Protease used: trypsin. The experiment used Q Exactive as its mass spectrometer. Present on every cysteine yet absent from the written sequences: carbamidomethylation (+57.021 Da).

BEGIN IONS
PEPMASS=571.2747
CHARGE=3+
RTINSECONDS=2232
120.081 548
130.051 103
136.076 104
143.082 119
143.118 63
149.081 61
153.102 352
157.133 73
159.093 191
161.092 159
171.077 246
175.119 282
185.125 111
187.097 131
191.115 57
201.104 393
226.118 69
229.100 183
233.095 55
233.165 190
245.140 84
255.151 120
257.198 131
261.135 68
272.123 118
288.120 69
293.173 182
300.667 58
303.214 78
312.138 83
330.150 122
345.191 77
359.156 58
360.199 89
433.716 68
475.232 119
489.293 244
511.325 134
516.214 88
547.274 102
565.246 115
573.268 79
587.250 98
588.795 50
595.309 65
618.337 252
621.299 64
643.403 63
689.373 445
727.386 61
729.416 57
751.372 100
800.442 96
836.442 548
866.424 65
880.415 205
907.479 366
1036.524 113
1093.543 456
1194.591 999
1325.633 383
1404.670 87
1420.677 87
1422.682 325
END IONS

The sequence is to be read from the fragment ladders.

With m/z 571.2747 and charge 3+, the precursor has a neutral mass of 1710.802 Da.

y fragments, read from the C-terminus, starting with one water and one proton (19.018):
y1 175.119: +156.101 = R
y2 303.214: +128.095 = K
y3 489.293: +186.079 = W
y4 618.337: +129.044 = E
y5 689.373: +71.036 = A
y6 836.442: +147.069 = F
y7 907.479: +71.037 = A
y8 1036.524: +129.045 = E
y9 1093.543: +57.019 = G
y10 1194.591: +101.048 = T
y11 1325.633: +131.042 = M
y12 1422.682: +97.049 = P
Intact peptide (MH+) less the final y ion: 289.13 = an unread stretch

These steps get as far as <gap 289.13>PMTGEAFAEWKR, leaving the gaps open.

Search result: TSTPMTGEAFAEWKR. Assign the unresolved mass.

289.13 Da is TST, whose residues add up to 289.127.
Total: 1710.804 Da calculated, 1710.802 Da from the precursor.

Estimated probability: 99%
Peak labels: 120.081 is imm. F, 159.093 is imm. W, 161.092 is a2+, 171.077 is b2-H2O+, 175.119 is y1+, 201.104 is internal PM-CO, 229.100 is internal PM, 233.095 is internal MT, 272.123 is b3-H2O+, 288.120 is internal TGE, 300.667 is y4-H2O++, 303.214 is y2+, 312.138 is internal TPM-H2O, 330.150 is internal TPM, 345.191 is y5++, 359.156 is internal TGEA, 489.293 is y3+, 516.214 is internal PMTGE, 547.274 is y9++, 587.250 is internal PMTGEA, 588.795 is y10-H2O++, 618.337 is y4+, 689.373 is y5+, 836.442 is y6+, 907.479 is y7+, 1036.524 is y8+, 1093.543 is y9+, 1194.591 is y10+, 1325.633 is y11+, 1404.670 is y12-H2O+, 1422.682 is y12+